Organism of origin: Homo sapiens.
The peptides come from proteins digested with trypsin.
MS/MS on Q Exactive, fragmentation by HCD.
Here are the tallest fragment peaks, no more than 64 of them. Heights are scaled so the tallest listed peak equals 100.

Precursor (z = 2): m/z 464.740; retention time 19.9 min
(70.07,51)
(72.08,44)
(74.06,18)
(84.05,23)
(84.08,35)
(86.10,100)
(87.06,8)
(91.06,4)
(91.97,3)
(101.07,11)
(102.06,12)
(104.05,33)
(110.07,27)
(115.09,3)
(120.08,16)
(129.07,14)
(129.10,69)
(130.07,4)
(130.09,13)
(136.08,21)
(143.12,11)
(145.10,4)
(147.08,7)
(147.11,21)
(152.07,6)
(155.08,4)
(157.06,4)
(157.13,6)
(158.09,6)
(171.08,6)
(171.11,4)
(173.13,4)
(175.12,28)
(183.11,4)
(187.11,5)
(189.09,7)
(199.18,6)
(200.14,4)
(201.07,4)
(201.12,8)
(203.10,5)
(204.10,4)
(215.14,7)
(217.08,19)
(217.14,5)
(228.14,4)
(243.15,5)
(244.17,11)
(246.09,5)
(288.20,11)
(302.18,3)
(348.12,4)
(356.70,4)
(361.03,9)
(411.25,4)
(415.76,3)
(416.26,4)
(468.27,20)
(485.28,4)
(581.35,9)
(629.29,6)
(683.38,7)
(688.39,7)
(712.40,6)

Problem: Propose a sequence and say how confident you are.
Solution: TDMLGHVR - 99%

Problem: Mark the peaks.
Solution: 175.12 y1 +R; 411.25 y3 +HV; 468.27 y4 +G; 581.35 y5 +L; 712.40 y6 +M; 356.70 y6 2+; 217.08 b2 +TD; 348.12 b3 +M; 158.09 y1-NH3; 74.06 a1; 189.09 a2; 72.08 imm(V); 86.10 imm(L/I); 104.05 imm(M); 110.07 imm(H)

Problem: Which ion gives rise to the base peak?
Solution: m/z 86.10 is assigned as imm(L/I), that is, the immonium ion of leucine or isoleucine.

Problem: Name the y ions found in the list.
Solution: y1, y3, y4, y5 and y6.